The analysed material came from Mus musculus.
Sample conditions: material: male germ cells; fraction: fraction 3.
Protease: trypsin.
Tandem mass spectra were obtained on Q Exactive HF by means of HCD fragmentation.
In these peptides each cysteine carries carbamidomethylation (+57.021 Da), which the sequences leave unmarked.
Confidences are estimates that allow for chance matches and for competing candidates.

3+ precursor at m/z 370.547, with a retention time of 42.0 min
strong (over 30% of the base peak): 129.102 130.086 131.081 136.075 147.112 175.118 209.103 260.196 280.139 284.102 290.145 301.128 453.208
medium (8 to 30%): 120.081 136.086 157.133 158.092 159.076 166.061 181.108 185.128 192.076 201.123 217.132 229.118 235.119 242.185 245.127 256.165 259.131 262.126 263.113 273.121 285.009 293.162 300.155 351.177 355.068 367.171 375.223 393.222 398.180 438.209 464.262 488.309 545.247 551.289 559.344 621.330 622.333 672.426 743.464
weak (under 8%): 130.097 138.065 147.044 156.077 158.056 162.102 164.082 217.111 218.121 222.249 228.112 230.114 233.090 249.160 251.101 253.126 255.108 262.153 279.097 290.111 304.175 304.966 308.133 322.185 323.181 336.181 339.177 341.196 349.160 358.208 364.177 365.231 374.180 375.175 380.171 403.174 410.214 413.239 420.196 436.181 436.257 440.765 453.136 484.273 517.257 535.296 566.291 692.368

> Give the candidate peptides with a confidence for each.
SAAHALALDLK
Probability correct: 0.99

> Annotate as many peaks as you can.
129.102,y1-18
130.086,y1-17
131.081,a2
147.112,y1
159.076,b2
230.114,b3
242.185,y2-18
256.165,internal ALA
260.196,y2
280.139,internal AAH
300.155,internal ALD
322.185,internal HAL
339.177,a4
349.160,b4-18
351.177,internal AAHA
367.171,b4
375.223,y3
393.222,internal AHAL
410.214,a5
413.239,internal LALD
420.196,b5-18
438.209,b5
440.765,y8^2
488.309,y4
551.289,b6
559.344,y5
622.333,b7
672.426,y6
743.464,y7
Probable second peptide in the scan: YHPFLYDR (3+, m/z 370.85): y1 175.118, y2 290.145, b2 301.128, b3 398.180, y3 453.208, b4 545.247, y4 566.291